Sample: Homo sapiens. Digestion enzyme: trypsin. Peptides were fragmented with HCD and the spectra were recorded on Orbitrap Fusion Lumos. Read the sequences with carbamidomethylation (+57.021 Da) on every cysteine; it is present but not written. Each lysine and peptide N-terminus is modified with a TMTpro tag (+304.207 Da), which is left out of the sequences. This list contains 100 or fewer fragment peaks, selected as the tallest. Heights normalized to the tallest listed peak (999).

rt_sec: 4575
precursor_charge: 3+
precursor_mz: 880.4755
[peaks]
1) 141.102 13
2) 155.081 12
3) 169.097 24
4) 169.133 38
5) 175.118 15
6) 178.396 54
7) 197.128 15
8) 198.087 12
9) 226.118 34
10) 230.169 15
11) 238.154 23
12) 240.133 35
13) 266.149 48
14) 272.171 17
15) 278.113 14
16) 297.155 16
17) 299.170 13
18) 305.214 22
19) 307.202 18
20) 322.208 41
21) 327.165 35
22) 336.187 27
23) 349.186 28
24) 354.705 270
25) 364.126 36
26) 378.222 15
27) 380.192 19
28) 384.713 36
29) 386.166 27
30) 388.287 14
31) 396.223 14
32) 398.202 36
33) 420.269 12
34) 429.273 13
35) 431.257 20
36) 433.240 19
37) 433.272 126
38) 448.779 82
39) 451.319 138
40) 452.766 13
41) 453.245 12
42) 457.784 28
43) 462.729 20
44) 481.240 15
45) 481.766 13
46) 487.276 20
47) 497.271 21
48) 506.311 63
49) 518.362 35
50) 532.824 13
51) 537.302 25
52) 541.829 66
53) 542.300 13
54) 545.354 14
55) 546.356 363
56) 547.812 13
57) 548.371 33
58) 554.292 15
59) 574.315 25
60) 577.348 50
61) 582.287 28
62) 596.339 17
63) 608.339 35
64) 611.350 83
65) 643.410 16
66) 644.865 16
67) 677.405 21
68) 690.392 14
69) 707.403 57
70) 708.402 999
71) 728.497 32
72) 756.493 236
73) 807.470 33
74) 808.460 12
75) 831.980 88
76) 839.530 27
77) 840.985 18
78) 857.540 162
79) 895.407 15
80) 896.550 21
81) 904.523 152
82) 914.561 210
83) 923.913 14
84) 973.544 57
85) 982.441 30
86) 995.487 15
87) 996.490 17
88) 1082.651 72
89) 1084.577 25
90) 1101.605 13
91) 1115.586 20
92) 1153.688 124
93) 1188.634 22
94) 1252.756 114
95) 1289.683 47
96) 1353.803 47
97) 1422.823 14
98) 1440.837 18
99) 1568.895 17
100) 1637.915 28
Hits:
#1 QIPITGPAAVTSQS[Phospho]PVPCK 0.99
Theoretical neutral mass: 2638.4051 Da
Backbone bonds with an ion: 17 of 18
Species: Homo sapiens
Precursor neutral mass: 2638.405 Da
Peptide ends: one end was not made by the enzyme
Ion assignments: 141.102 = int. PA-CO, 155.081 = int. GP, 169.097 = int. PA, 169.133 = int. PV-CO, 197.128 = int. PV, 226.118 = int. GPA, 240.133 = int. PAA, 297.155 = int. GPAA, 305.214 = tag ion, 327.165 = int. TGPA, 354.705 = y3^2+, 364.126 = int. S[Phospho]PV, 433.272 = b1, 451.319 = y1, 452.766 = y5^2+, 487.276 = y6-H3PO4^2+, 518.362 = a2, 537.302 = int. PITGPA, 546.356 = b2, 611.350 = y2, 643.410 = b3, 690.392 = y3-H2O, 708.402 = y3, 728.497 = a4, 756.493 = b4, 807.470 = y4, 839.530 = b5-H2O, 857.540 = b5, 896.550 = b6-H2O, 904.523 = y5, 914.561 = b6, 973.544 = y6-H3PO4, 1082.651 = b8, 1101.605 = y7-H3PO4, 1153.688 = b9, 1188.634 = y8-H3PO4, 1252.756 = b10, 1289.683 = y9-H3PO4, 1353.803 = b11, 1422.823 = b12-H2O, 1440.837 = b12, 1568.895 = b13, 1637.915 = b14-H3PO4